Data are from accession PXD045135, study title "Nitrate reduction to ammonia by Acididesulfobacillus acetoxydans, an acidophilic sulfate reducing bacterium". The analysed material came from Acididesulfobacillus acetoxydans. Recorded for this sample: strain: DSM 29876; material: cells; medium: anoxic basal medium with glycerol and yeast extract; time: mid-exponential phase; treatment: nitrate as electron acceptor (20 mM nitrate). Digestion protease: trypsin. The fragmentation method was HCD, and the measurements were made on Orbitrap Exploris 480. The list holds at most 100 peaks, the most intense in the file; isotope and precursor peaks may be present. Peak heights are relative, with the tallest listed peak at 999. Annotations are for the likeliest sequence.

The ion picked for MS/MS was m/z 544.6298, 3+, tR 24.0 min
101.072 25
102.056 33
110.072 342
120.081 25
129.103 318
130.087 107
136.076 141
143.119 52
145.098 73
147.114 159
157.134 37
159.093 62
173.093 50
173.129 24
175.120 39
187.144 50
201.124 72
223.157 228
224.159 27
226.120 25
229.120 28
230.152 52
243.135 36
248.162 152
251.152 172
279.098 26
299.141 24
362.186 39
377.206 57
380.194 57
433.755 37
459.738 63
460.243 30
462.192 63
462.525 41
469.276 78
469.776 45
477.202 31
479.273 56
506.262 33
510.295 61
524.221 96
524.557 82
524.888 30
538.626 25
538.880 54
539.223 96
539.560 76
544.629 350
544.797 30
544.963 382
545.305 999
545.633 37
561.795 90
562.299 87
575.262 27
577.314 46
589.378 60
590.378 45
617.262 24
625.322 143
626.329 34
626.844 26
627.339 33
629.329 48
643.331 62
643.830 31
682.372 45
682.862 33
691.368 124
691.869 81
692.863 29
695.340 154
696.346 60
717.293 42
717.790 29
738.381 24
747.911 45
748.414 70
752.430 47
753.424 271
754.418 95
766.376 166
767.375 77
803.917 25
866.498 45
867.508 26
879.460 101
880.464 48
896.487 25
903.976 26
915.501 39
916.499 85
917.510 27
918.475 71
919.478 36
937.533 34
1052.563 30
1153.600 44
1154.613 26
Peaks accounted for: 102.056 imm. E; 110.072 imm. H; 129.103 y1-H2O; 130.087 y1-NH3; 136.076 imm. Y; 147.114 y1; 173.129 VT-CO internal; 201.124 VT internal; 223.157 a2; 224.159 a2 isotope; 229.120 EV internal; 230.152 y2-H2O; 243.135 IE internal; 248.162 y2; 251.152 b2; 279.098 DY internal; 362.186 b3-H2O; 380.194 b3; 433.755 y7++; 469.276 y8++; 469.776 y8++ isotope; 506.262 KDYV internal; 510.295 y4; 538.626 prec-H2O+++; 544.629 prec+++; 544.963 prec+++ isotope; 561.795 b10++; 562.299 b10++ isotope; 577.314 y10++; 625.322 y5; 626.329 y5 isotope; 626.844 y11++; 643.331 b11++; 643.830 b11++ isotope; 682.372 y12-H2O++; 682.862 y12-NH3++; 691.368 y12++; 691.869 y12++ isotope; 692.863 b12++; 695.340 b6; 696.346 b6 isotope; 738.381 a7; 747.911 y13++; 748.414 y13++ isotope; 753.424 y6; 766.376 b7; 767.375 b7 isotope; 866.498 y7; 867.508 y7 isotope; 879.460 b8; 880.464 b8 isotope; 937.533 y8; 1052.563 y9; 1153.600 y10; 1154.613 y10 isotope
Possible peptides:
1. HIEVTDALKDYVTK | 99%
Elemental formula: C73H118N18O24; Share of listed intensity explained: 62%; Backbone bonds with an ion: 13 of 13; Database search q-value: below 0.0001; Residues whose order the peaks leave open: none